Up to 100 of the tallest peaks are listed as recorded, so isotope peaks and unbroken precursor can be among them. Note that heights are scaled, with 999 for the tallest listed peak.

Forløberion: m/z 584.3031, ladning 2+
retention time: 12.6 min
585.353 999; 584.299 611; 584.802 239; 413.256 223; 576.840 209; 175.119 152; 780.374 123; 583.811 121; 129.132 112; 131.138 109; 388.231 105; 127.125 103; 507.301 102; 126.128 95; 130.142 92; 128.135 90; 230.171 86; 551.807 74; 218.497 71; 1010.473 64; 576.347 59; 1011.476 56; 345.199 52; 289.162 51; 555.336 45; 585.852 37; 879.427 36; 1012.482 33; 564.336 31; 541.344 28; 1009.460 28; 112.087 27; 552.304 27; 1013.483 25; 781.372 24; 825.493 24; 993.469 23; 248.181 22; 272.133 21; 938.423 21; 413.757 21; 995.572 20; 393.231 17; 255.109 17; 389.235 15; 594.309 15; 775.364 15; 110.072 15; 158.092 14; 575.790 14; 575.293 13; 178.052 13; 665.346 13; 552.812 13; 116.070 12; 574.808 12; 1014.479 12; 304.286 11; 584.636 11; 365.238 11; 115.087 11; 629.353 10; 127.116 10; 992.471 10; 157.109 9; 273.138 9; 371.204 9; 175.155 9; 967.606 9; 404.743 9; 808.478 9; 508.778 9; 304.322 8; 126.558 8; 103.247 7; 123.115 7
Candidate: [+229.1629]-YSNADVNR, probability 99%
Monoisotopic mass: 1166.5883 Da; Backbone bonds with an ion: 6 of 7; Observed mass: 1166.592 Da
Peak assignments:
112.087 immonium R-NH3
126.128 tag reporter
127.125 tag reporter
128.135 tag reporter
129.132 tag reporter
130.142 tag reporter
131.138 tag reporter
157.109 y1-H2O
158.092 y1-NH3
175.119 y1
230.171 whole tag
272.133 y2-NH3
273.138 y2-NH3 iso1
289.162 y2
365.238 a1
371.204 y3-NH3
388.231 y3
389.235 y3 iso1
393.231 b1
575.293 precursor-H2O(2+)
575.790 precursor-NH3(2+)
584.299 precursor(2+)
584.802 precursor(2+) iso1
594.309 b3
665.346 b4
775.364 y7
780.374 b5
781.372 b5 iso1

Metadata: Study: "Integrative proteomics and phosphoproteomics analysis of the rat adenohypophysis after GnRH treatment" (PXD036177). Material from Rattus norvegicus was analysed. Sample details: material: adenohypophysis; multiplexed conditions: negative control and GnRH (gonadorelin) treated. Proteins were proteolysed with trypsin. Acquisition details: instrument Q Exactive HF, fragmentation HCD.